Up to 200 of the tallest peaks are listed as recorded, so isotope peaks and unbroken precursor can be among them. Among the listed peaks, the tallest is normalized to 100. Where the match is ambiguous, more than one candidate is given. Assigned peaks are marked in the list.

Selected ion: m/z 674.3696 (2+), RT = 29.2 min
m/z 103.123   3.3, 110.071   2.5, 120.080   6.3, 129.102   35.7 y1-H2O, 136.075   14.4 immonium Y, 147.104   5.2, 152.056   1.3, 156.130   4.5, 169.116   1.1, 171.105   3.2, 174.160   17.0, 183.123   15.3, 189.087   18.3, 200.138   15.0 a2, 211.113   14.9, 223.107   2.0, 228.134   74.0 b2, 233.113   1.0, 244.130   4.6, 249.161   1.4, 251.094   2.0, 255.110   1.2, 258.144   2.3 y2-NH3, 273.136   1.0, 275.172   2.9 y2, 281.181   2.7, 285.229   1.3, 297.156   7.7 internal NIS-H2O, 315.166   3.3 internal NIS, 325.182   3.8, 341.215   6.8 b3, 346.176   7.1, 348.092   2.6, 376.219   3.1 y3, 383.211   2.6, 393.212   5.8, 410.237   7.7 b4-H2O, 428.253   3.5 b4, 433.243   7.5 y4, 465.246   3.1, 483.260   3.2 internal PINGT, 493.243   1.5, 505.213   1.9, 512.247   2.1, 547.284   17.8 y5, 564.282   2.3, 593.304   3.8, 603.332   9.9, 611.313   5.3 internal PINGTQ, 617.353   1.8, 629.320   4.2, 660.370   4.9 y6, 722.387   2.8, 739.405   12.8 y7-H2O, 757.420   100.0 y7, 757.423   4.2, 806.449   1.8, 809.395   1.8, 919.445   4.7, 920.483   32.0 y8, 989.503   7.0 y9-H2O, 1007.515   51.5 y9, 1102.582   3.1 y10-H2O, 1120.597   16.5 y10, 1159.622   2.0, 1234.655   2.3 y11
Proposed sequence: LNISYPINGTQK
Estimated probability: 99%
Could also be: none close
Elemental formula: C60H98N16O19
Calculated monoisotopic mass: 1346.7194 Da
Matched intensity: 71%
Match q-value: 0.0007

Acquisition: Peptides were produced with trypsin as the protease.